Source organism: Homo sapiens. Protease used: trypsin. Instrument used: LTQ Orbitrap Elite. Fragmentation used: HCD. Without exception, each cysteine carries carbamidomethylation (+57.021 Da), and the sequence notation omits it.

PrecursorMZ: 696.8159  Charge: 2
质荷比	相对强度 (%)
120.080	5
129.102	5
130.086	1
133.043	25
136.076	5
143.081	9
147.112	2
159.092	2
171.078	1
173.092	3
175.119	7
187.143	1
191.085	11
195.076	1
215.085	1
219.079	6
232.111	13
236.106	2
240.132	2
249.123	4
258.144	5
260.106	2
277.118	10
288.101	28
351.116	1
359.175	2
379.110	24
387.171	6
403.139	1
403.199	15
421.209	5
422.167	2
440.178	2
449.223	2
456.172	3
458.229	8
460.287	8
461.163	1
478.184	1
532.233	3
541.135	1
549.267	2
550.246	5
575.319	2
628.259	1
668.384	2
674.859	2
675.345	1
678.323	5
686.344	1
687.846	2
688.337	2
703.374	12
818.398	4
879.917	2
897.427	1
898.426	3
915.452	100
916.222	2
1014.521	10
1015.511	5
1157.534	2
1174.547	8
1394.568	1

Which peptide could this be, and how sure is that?
SMCVPDQDTAIR
Assignment confidence: 0.99

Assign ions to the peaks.
| m/z | ion |
|---|---|
| 133.043 | imm(C(cam)) |
| 173.092 | int. TA |
| 175.119 | y1 |
| 191.085 | a2 |
| 219.079 | b2 |
| 232.111 | int. CV-CO |
| 260.106 | int. CV |
| 351.116 | a3 |
| 379.110 | b3 |
| 449.223 | y8-H2O^2 |
| 456.172 | int. PDQD |
| 458.229 | y8^2 |
| 460.287 | y4 |
| 478.184 | b4 |
| 575.319 | y5 |
| 628.259 | int. PDQDTA |
| 686.344 | y6-NH3 |
| 703.374 | y6 |
| 818.398 | y7 |
| 898.426 | y8-NH3 |
| 915.452 | y8 |
| 1014.521 | y9 |
| 1157.534 | y10-NH3 |
| 1174.547 | y10 |

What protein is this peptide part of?
Immunoglobulin heavy constant mu (IGHM, P01871), residues 212 to 223 (not unique: other genes encoding it, 1).